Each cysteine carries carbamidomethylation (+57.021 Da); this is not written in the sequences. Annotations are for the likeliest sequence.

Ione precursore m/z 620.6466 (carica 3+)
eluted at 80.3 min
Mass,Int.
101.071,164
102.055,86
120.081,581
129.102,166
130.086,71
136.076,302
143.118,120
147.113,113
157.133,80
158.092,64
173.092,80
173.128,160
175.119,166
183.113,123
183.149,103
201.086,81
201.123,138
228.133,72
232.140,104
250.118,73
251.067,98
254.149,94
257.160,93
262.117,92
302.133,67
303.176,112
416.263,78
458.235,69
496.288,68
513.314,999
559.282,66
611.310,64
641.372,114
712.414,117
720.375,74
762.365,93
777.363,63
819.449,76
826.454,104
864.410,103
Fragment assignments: [(175.119, "y(1) +R"), (232.140, "y(2) +G"), (303.176, "y(3) +A"), (416.263, "y(4) +L"), (513.314, "y(5) +P"), (257.160, "y(5)^2+"), (641.372, "y(6) +Q"), (712.414, "y(7) +A"), (826.454, "y(8) +N"), (201.123, "b(2) +VT"), (158.092, "y(1)-17"), (496.288, "y(5)-17"), (183.113, "b(2)-18"), (254.149, "b(3)-18"), (611.310, "b(6)-17"), (173.128, "a(2)"), (173.092, "int. TA"), (201.086, "int. AE"), (228.133, "int. LN"), (262.117, "int. FN"), (302.133, "int. TAE"), (101.071, "Q immonium"), (102.055, "E immonium"), (120.081, "F immonium")]
Candidates, best first:
1. VTAELNDGSFNAQPLAGR (confidence 0.99)
Elemental formula: C79H126N24O28
Calculated monoisotopic mass: 1858.9173 Da
Mass error: +0.3 ppm
Explained intensity: 70%
Cleavages seen: 9 of 17
Protein's organism: Chlorella vulgaris
Precursor neutral mass: 1858.918 Da
Order not shown by the fragments: V1-T2, A3-F10

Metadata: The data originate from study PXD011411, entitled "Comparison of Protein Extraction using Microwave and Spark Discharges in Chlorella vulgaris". Sample: Chlorella vulgaris. Experimental condition: material: whole cells; treatment: spark discharge; extract: pellet; time: directly processed. Proteolytic enzyme: trypsin. Instrument: Q Exactive; fragmentation: HCD.